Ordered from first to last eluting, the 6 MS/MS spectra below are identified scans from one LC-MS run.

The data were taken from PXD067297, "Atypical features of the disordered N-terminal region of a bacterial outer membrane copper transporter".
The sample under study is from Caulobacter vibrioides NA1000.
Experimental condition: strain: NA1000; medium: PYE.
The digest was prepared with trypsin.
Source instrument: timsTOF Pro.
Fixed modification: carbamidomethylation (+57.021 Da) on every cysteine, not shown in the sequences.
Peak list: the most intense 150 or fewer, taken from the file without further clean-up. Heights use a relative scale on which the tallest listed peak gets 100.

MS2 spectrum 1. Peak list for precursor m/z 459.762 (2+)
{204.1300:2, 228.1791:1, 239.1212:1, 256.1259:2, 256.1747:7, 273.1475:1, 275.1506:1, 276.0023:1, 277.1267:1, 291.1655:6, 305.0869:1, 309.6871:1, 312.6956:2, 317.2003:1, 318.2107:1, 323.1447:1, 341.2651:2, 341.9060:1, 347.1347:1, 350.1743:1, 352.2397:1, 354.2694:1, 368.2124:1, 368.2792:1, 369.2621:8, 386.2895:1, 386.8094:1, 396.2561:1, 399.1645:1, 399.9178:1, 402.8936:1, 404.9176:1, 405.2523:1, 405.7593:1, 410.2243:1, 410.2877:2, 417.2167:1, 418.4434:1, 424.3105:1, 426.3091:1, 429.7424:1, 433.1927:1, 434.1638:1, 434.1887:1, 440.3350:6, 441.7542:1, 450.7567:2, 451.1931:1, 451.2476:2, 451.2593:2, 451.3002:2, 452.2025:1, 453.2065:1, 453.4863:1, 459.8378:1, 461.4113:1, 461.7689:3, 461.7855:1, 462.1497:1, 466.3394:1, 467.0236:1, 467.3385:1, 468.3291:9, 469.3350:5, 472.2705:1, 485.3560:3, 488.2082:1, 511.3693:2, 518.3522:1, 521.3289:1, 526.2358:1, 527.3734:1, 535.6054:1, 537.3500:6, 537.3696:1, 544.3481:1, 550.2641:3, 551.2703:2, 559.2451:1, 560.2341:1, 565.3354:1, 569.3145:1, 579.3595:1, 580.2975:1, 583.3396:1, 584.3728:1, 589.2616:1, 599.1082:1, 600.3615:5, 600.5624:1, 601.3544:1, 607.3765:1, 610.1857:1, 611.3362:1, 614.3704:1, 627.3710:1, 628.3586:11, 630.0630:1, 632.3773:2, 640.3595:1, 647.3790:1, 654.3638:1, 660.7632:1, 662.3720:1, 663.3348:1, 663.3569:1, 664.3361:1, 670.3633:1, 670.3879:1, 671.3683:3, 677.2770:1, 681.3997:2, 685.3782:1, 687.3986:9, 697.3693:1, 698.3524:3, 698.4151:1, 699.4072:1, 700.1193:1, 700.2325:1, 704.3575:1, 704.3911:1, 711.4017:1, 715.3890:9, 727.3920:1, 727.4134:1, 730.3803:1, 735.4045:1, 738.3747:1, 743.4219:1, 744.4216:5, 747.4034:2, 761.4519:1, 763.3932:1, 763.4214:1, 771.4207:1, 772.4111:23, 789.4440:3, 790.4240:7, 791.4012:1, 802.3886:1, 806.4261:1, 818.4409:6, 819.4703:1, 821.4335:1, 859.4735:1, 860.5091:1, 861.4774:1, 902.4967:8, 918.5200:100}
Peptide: RVIVCSGK (prob. 0.99)
Modified residues: only the fixed ones
Bond coverage: 6 of 7
Taxon: Caulobacter vibrioides
Explained peaks: 918.5200 precursor+, 772.4111 b7+, 628.3586 b5+, 687.3986 a6+, 468.3291 b4+, 715.3890 b6+, 369.2621 b3+, 256.1747 b2+, 440.3350 a4+, 291.1655 y3+, 744.4216 a7+, 600.3615 a5+, 469.3350 b4+ M+1, 550.2641 y5+, 450.7567 precursor-H2O++, 451.2476 precursor-NH3++, 551.2703 y5+ M+1, 451.2593 precursor-H2O++ M+1, 341.2651 a3+, 451.3002 b4-NH3+, 434.1638 y4-NH3+, 451.1931 y4+, 347.1347 internal VCS, 228.1791 a2+, 611.3362 b5-NH3+

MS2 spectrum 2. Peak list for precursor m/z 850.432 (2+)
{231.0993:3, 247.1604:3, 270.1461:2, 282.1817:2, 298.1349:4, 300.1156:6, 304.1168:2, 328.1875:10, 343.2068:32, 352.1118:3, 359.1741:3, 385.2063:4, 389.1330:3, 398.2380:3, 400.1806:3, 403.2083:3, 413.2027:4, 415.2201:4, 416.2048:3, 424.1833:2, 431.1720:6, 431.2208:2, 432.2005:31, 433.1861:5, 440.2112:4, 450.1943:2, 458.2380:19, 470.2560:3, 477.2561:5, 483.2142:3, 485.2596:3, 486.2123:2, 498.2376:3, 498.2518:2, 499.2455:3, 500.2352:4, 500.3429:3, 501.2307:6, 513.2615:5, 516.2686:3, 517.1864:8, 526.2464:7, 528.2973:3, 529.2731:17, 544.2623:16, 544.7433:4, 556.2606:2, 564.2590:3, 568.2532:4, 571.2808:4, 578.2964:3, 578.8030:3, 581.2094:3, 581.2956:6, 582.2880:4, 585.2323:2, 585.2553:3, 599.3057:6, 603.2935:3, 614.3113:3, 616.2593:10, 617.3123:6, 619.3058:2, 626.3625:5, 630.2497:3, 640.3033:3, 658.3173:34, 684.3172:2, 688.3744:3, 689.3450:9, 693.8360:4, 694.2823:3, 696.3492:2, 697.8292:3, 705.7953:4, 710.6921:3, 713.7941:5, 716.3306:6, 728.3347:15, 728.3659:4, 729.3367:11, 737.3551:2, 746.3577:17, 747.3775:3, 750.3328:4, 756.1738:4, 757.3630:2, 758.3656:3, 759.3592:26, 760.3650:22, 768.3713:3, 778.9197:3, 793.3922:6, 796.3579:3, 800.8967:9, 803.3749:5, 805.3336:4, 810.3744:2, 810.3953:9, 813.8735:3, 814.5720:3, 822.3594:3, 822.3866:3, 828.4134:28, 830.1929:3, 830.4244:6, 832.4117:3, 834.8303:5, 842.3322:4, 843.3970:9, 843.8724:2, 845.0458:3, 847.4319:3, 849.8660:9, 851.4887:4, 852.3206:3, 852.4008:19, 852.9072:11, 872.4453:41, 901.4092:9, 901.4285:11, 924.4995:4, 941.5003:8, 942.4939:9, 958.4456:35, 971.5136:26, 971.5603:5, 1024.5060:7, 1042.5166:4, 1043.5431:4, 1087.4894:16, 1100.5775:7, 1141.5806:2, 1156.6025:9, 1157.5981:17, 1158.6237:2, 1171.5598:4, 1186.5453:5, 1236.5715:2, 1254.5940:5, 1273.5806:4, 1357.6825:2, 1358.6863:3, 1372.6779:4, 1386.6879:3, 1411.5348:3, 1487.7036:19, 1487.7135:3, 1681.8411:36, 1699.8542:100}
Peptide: VIDSEGQVITEADPAR (prob. 0.99)
Modified residues: none
Bond coverage: 12 of 15
Taxon: Caulobacter vibrioides
Explained peaks: 1699.8542 precursor+, 872.4453 y8+, 658.3173 y6+, 343.2068 y3+, 828.4134 b8+, 759.3592 y7+, 971.5136 y9+, 760.3650 y7+ M+1, 1487.7036 y14+, 458.2380 y4+, 529.2731 y5+, 544.2623 b5+, 328.1875 b3+, 810.3953 b8-H2O+, 800.8967 y15++, 1156.6025 y11+, 941.5003 b9+, 526.2464 b5-H2O+, 477.2561 y9-H2O++, 415.2201 b4+, 1372.6779 y13+, 389.1330 internal DSEG, 516.2686 a5+, 640.3033 y6-H2O+, 398.2380 internal GQVI

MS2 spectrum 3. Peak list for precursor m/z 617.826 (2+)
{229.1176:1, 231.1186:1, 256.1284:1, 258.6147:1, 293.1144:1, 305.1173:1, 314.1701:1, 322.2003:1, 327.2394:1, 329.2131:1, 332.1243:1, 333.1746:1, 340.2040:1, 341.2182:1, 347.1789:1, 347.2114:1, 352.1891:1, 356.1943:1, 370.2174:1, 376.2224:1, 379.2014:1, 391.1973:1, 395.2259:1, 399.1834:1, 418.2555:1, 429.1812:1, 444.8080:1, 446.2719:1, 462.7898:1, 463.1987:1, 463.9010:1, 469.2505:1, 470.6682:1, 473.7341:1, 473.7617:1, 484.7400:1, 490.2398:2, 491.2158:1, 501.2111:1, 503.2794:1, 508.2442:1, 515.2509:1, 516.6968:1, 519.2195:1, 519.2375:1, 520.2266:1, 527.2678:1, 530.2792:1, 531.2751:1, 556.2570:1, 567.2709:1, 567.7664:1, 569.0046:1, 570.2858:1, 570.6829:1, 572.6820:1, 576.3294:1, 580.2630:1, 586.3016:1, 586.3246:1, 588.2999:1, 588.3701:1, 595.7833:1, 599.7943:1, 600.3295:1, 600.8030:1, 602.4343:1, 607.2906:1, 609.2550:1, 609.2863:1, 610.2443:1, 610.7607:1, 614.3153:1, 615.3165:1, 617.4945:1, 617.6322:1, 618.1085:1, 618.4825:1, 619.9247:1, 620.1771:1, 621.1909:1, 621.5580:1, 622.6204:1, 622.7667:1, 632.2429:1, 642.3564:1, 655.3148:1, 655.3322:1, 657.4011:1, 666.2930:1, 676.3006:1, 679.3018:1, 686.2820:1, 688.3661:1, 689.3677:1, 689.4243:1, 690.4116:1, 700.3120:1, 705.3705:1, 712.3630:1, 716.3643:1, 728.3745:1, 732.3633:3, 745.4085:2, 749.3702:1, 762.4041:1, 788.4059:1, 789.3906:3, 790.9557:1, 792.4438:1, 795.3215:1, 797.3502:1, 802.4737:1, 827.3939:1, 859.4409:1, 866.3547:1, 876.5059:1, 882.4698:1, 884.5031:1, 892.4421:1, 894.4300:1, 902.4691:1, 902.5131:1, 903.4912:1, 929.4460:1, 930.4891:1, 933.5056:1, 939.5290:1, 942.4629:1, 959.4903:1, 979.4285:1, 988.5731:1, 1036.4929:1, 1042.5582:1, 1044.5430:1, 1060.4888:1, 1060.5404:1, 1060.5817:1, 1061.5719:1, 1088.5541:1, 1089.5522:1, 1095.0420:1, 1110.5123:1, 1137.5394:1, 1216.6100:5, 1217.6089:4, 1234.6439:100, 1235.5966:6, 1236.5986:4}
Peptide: RAFDIEGLGEK (prob. 0.90)
Modified residues: none
Bond coverage: 5 of 10
Taxon: Caulobacter vibrioides
Explained peaks: 1234.6439 precursor+, 732.3633 b6+, 789.3906 b7+, 490.2398 b4+, 745.4085 y7+, 503.2794 y5+, 902.4691 b8+, 333.1746 y3+, 942.4629 b9-NH3+, 728.3745 y7-NH3+, 586.3016 b5-NH3+, 959.4903 b9+, 614.3153 y6-H2O+, 1060.5404 y10-H2O+

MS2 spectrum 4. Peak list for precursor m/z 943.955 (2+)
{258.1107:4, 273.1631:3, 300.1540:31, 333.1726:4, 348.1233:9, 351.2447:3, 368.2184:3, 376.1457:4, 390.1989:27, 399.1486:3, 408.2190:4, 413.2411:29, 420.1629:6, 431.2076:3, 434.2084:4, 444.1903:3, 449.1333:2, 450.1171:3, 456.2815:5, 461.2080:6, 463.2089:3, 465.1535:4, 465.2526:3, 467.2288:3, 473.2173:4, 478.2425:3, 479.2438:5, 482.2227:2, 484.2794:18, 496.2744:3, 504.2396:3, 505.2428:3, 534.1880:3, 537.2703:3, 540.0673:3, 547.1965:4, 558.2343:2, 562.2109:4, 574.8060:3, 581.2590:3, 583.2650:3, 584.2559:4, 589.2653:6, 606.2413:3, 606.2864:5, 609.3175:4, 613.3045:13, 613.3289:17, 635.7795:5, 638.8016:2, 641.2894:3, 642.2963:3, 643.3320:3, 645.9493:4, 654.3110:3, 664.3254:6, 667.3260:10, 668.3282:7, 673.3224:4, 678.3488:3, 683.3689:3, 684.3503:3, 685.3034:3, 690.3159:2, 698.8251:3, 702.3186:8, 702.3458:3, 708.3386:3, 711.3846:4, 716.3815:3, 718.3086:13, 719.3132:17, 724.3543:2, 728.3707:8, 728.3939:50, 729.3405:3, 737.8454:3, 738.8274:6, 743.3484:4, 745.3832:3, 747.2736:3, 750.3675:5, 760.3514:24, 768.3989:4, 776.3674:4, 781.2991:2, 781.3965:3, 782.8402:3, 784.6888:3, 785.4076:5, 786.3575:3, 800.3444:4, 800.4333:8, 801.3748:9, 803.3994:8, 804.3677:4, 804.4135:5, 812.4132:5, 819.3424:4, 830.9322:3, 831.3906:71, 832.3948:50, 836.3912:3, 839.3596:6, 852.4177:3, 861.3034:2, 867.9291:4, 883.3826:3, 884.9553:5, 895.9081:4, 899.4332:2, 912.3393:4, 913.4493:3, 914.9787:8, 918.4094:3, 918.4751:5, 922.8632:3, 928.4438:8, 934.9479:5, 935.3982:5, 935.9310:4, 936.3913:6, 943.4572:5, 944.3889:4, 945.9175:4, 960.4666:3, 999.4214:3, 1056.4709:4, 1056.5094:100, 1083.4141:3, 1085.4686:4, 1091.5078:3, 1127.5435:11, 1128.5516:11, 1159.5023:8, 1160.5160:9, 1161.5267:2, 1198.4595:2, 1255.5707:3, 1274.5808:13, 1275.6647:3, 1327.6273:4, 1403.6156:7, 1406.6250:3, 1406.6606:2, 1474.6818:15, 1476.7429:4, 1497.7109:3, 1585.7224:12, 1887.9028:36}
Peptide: DALIAEM(+15.99)APCAPGAIGDAK (prob. 0.99)
Modified residues: oxidation on M7
Bond coverage: 10 of 18
Taxon: Caulobacter vibrioides
Explained peaks: 1056.5094 y11+, 831.3906 b8+, 728.3939 y8+, 832.3948 b8+ M+1, 300.1540 b3+, 413.2411 b4+, 390.1989 y4+, 760.3514 b7+, 484.2794 b5+, 613.3289 b6+, 1474.6818 y15+, 1274.5808 y13+, 1128.5516 y12+ M+1, 1127.5435 y12+, 348.1233 internal AEM(+15.99), 1159.5023 b11+, 702.3186 y14++, 928.4438 b9+, 803.3994 a8+, 1403.6156 y14+, 461.2080 internal IAEM(+15.99), 456.2815 a5+, 934.9479 precursor-H2O++, 333.1726 y3+, 1497.7109 b15+, 737.8454 y15++

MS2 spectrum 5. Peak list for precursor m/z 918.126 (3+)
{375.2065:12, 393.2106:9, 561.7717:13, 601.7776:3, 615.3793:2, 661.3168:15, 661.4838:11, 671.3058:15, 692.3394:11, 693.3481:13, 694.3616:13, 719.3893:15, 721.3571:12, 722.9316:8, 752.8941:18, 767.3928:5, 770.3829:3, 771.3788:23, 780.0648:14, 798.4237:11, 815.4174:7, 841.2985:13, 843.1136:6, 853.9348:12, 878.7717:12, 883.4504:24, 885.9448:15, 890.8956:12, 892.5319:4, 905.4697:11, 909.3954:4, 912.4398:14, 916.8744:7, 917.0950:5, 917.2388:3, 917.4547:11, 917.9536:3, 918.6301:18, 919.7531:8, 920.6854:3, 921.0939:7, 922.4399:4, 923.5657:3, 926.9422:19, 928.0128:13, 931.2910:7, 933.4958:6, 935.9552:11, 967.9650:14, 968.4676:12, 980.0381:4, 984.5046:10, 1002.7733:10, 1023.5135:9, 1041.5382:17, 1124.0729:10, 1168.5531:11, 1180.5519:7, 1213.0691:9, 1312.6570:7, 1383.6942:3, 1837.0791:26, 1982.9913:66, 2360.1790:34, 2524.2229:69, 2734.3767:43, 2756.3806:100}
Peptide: TKYDYVITTGGIGPTHDDITADSIAK (prob. 0.90)
Modified residues: none
Bond coverage: 9 of 25
Taxon: Caulobacter vibrioides
Explained peaks: 1982.9913 y20+, 2360.1790 y23+, 883.4504 b7+, 926.9422 y19-NH3++, 1041.5382 y21++, 671.3058 b5+, 912.4398 precursor-NH3+++, 967.9650 b18++, 375.2065 b3-H2O+, 968.4676 b18++ M+1, 1168.5531 y11-NH3+, 692.3394 y13++, 984.5046 b8+, 393.2106 b3+, 1312.6570 b12+, 933.4958 y9+, 1383.6942 y13+, 770.3829 b6+

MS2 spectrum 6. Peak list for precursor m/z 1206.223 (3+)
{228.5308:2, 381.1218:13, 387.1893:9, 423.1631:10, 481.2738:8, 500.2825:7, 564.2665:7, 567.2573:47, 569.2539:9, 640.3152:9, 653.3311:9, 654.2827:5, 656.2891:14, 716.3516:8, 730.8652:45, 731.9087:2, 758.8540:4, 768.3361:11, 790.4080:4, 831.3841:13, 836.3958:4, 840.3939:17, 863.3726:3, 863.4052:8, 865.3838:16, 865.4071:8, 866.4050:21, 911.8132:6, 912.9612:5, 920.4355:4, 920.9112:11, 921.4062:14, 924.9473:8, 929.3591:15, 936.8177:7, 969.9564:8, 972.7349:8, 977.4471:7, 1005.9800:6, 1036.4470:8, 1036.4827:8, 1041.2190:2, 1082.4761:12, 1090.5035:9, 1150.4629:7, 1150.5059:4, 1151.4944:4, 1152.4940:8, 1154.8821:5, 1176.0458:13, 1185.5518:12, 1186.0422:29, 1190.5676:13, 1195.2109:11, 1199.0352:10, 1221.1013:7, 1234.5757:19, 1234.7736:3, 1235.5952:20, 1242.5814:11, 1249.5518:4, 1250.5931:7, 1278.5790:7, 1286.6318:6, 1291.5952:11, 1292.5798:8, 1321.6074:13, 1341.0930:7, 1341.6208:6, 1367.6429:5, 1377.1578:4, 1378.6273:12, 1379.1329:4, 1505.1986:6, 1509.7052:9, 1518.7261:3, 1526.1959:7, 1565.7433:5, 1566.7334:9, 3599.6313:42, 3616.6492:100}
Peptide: VTDAIDTFGGGTANLMNVCYGPLVNGNPNSPYCK (prob. 0.90)
Modified residues: only the fixed ones
Bond coverage: 15 of 33
Taxon: Caulobacter vibrioides
Explained peaks: 3616.6492 precursor+, 567.2573 y4+, 840.3939 y15++, 865.3838 y7+, 831.3841 y15-H2O++, 768.3361 y6+, 387.1893 b4+, 969.9564 y17++, 1036.4470 y9+, 716.3516 b7+, 863.4052 b8+, 977.4471 b10+, 654.2827 y5+, 758.8540 y14++, 920.4355 b9+, 1150.5059 y10+, 1249.5518 y11+